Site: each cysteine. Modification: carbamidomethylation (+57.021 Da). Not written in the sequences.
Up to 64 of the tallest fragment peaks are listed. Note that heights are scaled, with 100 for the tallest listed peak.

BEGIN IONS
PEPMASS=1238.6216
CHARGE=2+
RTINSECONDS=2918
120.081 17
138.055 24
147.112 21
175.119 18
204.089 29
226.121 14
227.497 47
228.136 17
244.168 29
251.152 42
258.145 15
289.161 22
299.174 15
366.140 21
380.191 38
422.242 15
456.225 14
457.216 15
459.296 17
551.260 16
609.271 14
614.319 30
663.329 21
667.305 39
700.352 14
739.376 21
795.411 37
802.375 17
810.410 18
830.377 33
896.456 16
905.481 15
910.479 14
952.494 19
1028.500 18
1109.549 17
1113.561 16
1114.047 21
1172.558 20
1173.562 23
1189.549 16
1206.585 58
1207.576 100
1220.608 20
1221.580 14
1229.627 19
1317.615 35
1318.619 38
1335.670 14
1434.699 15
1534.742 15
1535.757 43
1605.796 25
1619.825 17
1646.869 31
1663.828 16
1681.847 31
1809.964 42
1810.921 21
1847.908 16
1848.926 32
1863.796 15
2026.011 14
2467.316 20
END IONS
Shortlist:
1. LHEATDYPWRPTLTPFEFQK - very likely, 90%
Formula: C117H166N28O32
Monoisotopic mass: 2475.2223 Da
Share of listed intensity explained: 32%
Bonds covered: 9 of 19
Taxon: Bos taurus
Neutral mass: 2475.229 Da
Residues the ladder does not order: L1-H2, T5-D6, P8-L13, P15-E17, F18-Q19
Interpreted peaks: 120.081: imm(F), 147.112: y(1), 251.152: b(2), 258.145: y(2)-NH3, 380.191: b(3), 422.242: y(3), 667.305: b(6), 795.411: y(6), 802.375: a(7), 830.377: b(7), 896.456: y(7), 905.481: y(14)++, 1113.561: y(18)++, 1173.562: y(19)-NH3++, 1229.627: prec-H2O++, 1646.869: y(13), 1663.828: b(14)-H2O, 1681.847: b(14), 1809.964: y(14), 2026.011: y(16)

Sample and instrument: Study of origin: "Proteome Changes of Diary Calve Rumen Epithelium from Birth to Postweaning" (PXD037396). The sample is from Bos taurus. Sample details: strain: Holstein; material: rumen epithelium. The proteins were cleaved with trypsin. Setup: Q Exactive HF, HCD.